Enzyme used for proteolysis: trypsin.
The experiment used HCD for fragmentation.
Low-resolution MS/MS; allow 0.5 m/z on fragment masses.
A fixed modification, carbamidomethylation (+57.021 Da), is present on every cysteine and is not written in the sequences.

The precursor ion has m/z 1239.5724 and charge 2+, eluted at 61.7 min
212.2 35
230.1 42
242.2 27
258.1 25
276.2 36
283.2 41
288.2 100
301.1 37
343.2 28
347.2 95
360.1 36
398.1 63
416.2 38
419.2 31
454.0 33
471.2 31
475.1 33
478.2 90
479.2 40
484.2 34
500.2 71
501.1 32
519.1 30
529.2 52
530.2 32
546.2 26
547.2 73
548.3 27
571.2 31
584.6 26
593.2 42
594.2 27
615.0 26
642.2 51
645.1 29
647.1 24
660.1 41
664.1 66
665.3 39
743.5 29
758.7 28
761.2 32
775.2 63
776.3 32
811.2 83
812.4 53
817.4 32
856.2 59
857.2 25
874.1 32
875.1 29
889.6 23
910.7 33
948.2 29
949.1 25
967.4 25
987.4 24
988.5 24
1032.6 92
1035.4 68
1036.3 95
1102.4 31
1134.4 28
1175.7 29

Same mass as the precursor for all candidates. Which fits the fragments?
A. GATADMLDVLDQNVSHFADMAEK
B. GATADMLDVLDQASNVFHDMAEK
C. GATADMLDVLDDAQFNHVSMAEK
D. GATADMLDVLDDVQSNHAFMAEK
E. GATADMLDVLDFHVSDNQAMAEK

Choice A (GATADMLDVLDQNVSHFADMAEK).

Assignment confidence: 99%
Peaks accounted for:
  347.2 y3
  478.2 y4
  811.2 y7
  547.2 b6
  1035.4 y9
  664.1 y6
  775.2 b8
  398.1 b5-18
  812.4 y7 13C
  529.2 b6-18
  642.2 b7-18
  230.1 b3
  593.2 y5
  660.1 b7
  479.2 y4 13C
  416.2 b5
  301.1 b4
  276.2 y2
  776.3 b8 13C
  1102.4 b11
  519.1 a6
  948.2 y8
  1175.7 y21(2+)
  1134.4 y10
  548.3 b6 13C
  258.1 y2-18
  987.4 b10
  647.1 y6-17